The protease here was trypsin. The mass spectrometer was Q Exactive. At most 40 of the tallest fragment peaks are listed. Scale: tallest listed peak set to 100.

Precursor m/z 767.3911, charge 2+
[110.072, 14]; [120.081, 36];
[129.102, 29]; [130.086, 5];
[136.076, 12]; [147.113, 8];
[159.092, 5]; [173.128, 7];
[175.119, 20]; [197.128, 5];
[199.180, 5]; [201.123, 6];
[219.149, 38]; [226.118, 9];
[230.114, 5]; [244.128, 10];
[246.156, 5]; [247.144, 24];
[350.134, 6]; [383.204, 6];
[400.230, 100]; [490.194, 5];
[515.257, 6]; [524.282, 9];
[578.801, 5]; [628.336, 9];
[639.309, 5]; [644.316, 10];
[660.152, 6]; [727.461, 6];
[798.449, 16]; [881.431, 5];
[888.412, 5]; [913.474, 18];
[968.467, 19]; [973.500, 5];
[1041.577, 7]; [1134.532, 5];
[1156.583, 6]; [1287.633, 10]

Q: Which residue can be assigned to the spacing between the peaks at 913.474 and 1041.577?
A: With a residue mass of 128.095, lysine (K) matches the gap of 128.103.

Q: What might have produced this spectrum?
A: FVMDKDGILDPQR (confidence 0.99)

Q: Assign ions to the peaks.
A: 175.119 y1, 400.230 y3, 515.257 y4, 628.336 y5, 798.449 y7, 913.474 y8, 1041.577 y9, 1156.583 y10, 578.801 y10++, 1287.633 y11, 644.316 y11++, 247.144 b2, 1134.532 b10, 383.204 y3-NH3, 219.149 a2, 226.118 internal-PQ, 244.128 internal-DK, 490.194 internal-MDKD, 120.081 F immonium
Likely also present: FASTHTDSSAQTVSLEDYVSR, 3+, precursor 767.69. Ions: 524.282 y4, 639.309 y5, 881.431 y7, 968.467 y8